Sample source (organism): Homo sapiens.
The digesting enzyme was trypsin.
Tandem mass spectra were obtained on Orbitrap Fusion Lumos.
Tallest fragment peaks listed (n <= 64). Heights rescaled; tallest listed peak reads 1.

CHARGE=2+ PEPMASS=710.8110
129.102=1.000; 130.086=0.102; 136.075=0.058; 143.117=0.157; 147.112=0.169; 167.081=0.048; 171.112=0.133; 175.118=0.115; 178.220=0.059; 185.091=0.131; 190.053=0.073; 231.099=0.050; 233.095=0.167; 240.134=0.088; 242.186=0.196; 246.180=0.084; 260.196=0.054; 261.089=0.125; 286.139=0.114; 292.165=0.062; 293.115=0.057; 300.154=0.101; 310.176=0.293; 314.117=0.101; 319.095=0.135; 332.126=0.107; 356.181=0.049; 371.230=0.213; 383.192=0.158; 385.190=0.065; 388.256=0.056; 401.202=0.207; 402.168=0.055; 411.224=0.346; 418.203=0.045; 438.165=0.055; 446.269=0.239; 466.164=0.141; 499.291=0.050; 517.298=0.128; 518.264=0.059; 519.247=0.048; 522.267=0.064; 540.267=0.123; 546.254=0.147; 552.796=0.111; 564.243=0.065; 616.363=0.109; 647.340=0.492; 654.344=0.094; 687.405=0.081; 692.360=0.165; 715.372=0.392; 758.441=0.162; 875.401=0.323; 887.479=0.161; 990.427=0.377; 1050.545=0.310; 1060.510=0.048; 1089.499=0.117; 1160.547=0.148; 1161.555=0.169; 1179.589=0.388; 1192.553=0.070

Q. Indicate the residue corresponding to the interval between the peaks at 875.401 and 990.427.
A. The spacing of 115.026 matches aspartate (D), whose residue mass is 115.027.

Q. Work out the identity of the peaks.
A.
m/z 175.12: y1
m/z 233.10: a2
m/z 261.09: b2
m/z 286.14: internal AVD
m/z 314.12: b3-H2O
m/z 332.13: b3
m/z 383.19: internal PGDL
m/z 446.27: y4
m/z 715.37: y7
m/z 875.40: y8
m/z 990.43: y9
m/z 1089.50: y10

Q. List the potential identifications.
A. EMAVDC[Carbamidomethyl]PGDLGTR (0.99)
Probable second peptide in the scan: LKEYEAAVEQLK [z=2] - y1 147.11, b2 242.19, y2 260.20, b3 371.23, y3 388.26, y4 517.30, y5 616.36, y6 687.41, y7 758.44, y8 887.48, y9 1050.55, y10 1179.59